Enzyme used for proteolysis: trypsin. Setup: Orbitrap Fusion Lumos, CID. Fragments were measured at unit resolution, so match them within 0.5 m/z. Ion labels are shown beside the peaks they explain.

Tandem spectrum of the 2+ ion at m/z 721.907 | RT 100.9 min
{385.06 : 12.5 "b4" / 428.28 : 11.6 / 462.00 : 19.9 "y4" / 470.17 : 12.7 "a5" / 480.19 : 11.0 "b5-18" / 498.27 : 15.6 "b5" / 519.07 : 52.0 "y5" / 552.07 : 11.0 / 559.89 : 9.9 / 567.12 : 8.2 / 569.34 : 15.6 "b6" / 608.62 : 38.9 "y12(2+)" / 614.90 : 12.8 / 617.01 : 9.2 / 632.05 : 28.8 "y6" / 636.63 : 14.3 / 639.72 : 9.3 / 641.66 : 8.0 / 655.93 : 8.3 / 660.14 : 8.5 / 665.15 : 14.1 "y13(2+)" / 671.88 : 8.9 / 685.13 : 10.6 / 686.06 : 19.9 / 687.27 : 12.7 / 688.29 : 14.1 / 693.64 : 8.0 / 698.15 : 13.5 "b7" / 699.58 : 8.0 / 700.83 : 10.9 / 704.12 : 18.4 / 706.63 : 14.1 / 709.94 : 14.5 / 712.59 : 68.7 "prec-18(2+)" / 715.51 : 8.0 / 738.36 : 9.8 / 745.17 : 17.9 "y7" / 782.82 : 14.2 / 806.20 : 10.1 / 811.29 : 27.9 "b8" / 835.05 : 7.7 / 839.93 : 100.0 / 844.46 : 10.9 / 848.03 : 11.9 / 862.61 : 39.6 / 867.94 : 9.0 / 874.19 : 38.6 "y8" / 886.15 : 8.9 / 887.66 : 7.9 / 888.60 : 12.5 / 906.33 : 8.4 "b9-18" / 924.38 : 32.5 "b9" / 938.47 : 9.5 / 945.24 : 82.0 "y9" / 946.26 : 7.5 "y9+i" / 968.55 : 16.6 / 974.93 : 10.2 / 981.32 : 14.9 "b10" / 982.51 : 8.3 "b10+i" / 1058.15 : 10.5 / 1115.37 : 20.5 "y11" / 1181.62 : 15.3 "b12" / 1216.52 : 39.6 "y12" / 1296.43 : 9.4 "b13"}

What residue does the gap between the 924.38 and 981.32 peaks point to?
The match is glycine (G): gap 56.94, residue mass 57.02.

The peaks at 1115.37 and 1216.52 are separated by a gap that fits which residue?
The interval measures 101.15 and matches threonine (T), residue mass 101.05.

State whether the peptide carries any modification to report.
None.

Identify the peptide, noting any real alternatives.
1) ILTGIAEIIGEADK (confidence 0.99)